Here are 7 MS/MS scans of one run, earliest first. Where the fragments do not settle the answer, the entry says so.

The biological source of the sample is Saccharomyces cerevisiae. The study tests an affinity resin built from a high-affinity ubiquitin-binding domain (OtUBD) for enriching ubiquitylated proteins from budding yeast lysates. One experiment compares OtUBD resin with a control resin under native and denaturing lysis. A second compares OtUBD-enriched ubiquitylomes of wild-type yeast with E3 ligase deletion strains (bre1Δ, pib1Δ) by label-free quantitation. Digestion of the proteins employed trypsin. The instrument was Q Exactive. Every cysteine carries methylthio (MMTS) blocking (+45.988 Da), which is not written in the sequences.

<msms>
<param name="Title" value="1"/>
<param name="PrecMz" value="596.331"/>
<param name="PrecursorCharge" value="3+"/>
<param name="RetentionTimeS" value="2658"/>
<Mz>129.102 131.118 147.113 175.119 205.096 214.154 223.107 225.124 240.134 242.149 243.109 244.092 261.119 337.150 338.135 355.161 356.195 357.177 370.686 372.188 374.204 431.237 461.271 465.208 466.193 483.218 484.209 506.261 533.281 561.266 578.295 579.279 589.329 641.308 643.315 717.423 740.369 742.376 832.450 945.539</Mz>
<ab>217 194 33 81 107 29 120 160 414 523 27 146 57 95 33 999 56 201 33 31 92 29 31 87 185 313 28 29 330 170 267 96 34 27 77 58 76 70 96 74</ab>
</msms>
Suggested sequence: LQEKNEVLDKQTNVK selected as M+1 (confidence 99%)
Interpreted peaks: y1-H2O = 129.102, y1 = 147.113, a2 = 214.154, b2-NH3 = 225.124, b2 = 242.149, y4 = 461.271, y5 = 589.329, y6 = 717.423, b6 = 742.376, y7 = 832.450, y8 = 945.539

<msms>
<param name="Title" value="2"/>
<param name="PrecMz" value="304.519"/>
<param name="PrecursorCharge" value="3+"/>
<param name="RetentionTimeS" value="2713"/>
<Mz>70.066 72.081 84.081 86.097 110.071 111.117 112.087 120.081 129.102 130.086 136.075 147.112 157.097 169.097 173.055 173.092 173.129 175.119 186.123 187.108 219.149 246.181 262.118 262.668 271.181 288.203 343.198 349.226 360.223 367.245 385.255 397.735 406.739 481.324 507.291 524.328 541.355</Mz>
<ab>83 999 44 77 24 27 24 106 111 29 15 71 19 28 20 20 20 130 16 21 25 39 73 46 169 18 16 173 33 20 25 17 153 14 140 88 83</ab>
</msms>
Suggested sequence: VN(deam)GVPLRR (confidence 95%)
Interpreted peaks: P immonium = 70.066, V immonium = 72.081, L/I immonium = 86.097, R-NH3 immonium = 112.087, int GV-CO = 129.102, int GV = 157.097, int N(deam)G = 173.055, y1 = 175.119, a2 = 187.108, y4-NH3^2+ = 262.668, y4^2+ = 271.181, y6^2+ = 349.226, int PLR = 367.245, y7^2+ = 406.739, y4-NH3 = 524.328, y4 = 541.355

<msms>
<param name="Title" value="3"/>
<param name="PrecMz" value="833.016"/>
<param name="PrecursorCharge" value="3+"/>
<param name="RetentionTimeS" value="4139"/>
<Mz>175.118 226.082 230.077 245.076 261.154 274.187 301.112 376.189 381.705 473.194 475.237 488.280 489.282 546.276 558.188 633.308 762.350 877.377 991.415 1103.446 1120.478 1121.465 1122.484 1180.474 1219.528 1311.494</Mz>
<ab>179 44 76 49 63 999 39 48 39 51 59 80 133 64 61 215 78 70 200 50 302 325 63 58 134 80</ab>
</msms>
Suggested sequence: AADNTSSANDNNTVENDESAWNR selected as M+2 (confidence 85%) or something else (confidence 15%)
Interpreted peaks: y1 = 175.118, int ADN = 301.112, b5 = 473.194, y3 = 475.237, y4 = 546.276, y5 = 633.308, y6 = 762.350, y7 = 877.377, y8 = 991.415, y10 = 1219.528

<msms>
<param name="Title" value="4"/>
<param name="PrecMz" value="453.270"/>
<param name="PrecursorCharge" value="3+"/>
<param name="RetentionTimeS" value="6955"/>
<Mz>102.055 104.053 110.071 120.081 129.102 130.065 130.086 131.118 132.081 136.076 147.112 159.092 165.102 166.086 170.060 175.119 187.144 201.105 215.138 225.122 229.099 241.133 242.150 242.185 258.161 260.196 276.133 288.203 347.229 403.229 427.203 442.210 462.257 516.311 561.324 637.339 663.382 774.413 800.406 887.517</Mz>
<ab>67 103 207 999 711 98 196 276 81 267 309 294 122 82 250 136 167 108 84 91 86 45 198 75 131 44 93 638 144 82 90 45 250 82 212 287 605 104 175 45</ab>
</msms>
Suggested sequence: LKPMVNLVDSLK selected as M+1 (confidence 99%)
Interpreted peaks: M immonium = 104.053, y1-H2O = 129.102, y1-NH3 = 130.086, y1 = 147.112, b2 = 242.185, y2 = 260.196, y3 = 347.229, y4 = 462.257, y5 = 561.324, y8 = 887.517

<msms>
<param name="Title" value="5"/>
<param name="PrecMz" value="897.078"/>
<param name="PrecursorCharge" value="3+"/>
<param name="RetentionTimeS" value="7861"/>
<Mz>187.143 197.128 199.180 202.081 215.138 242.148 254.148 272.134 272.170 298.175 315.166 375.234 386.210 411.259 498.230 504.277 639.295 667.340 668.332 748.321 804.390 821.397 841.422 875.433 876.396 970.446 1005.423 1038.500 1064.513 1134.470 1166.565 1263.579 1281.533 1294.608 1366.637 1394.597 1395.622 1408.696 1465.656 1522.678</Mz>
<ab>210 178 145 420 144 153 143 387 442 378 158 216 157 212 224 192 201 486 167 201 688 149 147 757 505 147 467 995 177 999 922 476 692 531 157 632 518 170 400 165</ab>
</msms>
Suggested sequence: RDPESYQEEFLQQYAHYESLR selected as M+1 (confidence 90%)
Interpreted peaks: int LQ = 242.148, b2 = 272.134, y3 = 375.234, b4 = 498.230, y4 = 504.277, y10-NH3^2+ = 639.295, y5 = 667.340, b6 = 748.321, y6 = 804.390, y7 = 875.433, b8 = 1005.423, y8 = 1038.500, b9 = 1134.470, y9 = 1166.565, b10 = 1281.533, y10 = 1294.608, b12 = 1522.678

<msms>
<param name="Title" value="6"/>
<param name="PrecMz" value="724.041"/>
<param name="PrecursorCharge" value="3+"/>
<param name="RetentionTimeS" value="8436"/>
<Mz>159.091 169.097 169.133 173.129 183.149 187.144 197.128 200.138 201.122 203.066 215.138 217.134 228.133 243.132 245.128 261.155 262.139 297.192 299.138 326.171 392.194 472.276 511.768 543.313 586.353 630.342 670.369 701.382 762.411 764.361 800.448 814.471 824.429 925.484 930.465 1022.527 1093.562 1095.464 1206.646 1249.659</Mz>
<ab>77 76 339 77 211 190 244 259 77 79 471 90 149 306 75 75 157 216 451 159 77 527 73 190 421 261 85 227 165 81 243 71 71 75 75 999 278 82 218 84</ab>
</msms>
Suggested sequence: YYPVFDVNKIDNPIVMNK selected as M+1 (confidence 50%) or something else (confidence 50%)
Interpreted peaks: y2 = 261.155, a2 = 299.138, y3 = 392.194, y8 = 930.465

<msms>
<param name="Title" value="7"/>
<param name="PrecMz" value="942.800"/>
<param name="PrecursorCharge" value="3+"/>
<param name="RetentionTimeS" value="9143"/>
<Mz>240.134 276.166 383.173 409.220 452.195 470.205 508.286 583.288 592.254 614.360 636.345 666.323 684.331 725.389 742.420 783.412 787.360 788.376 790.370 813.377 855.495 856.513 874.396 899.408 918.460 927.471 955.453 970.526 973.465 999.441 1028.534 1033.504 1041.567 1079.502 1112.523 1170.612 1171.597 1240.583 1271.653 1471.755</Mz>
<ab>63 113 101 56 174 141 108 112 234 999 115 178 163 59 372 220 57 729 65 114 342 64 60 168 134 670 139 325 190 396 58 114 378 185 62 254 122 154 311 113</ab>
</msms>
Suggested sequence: LSHAVQFPFFSIEN(deam)QYQPVSNEDK selected as M+1 (confidence 55%) or LSHAVQFPFFSIENQYQPVSNEDK selected as M+2 (confidence 15%) or LSHAVQFPFFSIENQ(deam)YQPVSNEDK selected as M+1 (confidence 15%)
The 1 Da shift has two readings: isotope or deamidation.
Interpreted peaks, assuming the first: b4 = 409.220, b5 = 508.286, y5 = 592.254, b6 = 636.345, b7 = 783.412, y7 = 788.376, y8-NH3 = 899.408, b16^2+ = 955.453, y9 = 1079.502